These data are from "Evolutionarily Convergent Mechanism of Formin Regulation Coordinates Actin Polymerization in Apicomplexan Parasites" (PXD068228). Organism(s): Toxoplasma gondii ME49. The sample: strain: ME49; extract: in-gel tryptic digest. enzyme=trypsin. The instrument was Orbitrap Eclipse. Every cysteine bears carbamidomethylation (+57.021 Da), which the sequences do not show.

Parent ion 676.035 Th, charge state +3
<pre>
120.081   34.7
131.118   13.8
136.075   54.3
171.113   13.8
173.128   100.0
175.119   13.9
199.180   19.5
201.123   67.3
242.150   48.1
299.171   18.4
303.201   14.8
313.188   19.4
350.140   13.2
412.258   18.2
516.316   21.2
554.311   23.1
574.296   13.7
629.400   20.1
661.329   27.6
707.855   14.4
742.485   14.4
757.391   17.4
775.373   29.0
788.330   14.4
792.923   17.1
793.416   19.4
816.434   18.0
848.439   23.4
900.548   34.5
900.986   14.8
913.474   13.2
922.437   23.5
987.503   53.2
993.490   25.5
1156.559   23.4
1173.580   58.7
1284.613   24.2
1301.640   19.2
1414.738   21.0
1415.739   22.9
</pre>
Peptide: SLLQAVLQWGNYVNHGVK (prob. 99%)
Modified residues: none
Molecular formula: C93H144N26O25
Intensity explained: 67%
Bond coverage: 10 of 17
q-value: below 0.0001
Protein: Formin FRM2 (FRM2, A0A125YM16)
Residues: 3629-3646
Organism: Toxoplasma gondii
Observed mass: 2025.083 Da
Residues whose order the peaks leave open: S1-L2, L3-Q4, G10-N11, Y12-V13, N14-H15, G16-K18
Marked peaks: 136.075 (immonium Y); 171.113 (int(AV)); 173.128 (a2); 201.123 (b2); 242.150 (int(LQ)); 299.171 (int(QAV)); 303.201 (y3); 313.188 (int(LQA)); 412.258 (int(LQAV)); 554.311 (y5); 707.855 (y12++); 757.391 (y13++); 792.923 (y14++); 816.434 (y7); 848.439 (y15-NH3++); 913.474 (y16++); 987.503 (y9); 1156.559 (y10-NH3); 1173.580 (y10); 1284.613 (y11-NH3); 1301.640 (y11); 1414.738 (y12); 1415.739 (y12 isotope)
Probably co-isolated: LLPGGGATEM[Oxidation]AISALLLANAK, charge 3, m/z 676.38; its peaks: 516.316 (y5); 629.400 (y6); 742.485 (y7); 900.548 (y9)